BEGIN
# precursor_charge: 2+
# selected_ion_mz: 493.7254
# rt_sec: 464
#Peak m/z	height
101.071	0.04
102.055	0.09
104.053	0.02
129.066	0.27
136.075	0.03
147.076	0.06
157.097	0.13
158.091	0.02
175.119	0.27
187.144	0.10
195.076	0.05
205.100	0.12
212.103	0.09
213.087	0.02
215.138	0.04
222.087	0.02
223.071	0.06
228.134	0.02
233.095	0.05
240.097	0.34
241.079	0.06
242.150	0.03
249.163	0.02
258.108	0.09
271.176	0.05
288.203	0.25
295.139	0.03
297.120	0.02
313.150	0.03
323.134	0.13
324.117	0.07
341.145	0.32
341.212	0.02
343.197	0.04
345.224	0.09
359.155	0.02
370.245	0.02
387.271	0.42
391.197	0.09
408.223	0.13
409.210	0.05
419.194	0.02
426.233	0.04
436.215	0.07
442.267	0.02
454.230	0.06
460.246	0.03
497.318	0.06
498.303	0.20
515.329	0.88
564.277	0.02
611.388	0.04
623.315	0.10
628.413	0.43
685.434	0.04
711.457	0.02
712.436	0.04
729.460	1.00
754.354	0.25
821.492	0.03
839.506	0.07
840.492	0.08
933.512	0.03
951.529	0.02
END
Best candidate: TMMYDGIR
ID confidence: almost certain
Mods: none
Calculated monoisotopic mass: 985.4361 Da
Precursor mass error: +0.1 ppm
Intensity explained: 17%
Stretches of unproven order: T1-M2
Labelled peaks:
- 175.119: y1
- 288.203: y2
- 754.354: y6
- 205.100: a2
- 623.315: y5
- 345.224: y3
- 271.176: y2-17
- 233.095: b2
- 136.075: immonium Y
- 460.246: y4
- 158.091: y1-17
- 104.053: immonium M

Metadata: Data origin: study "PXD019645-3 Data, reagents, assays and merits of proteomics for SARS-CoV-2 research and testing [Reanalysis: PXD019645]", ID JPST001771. Sample details: material: cells. The enzyme used for digestion was trypsin. Spectrometer: Orbitrap Fusion Lumos.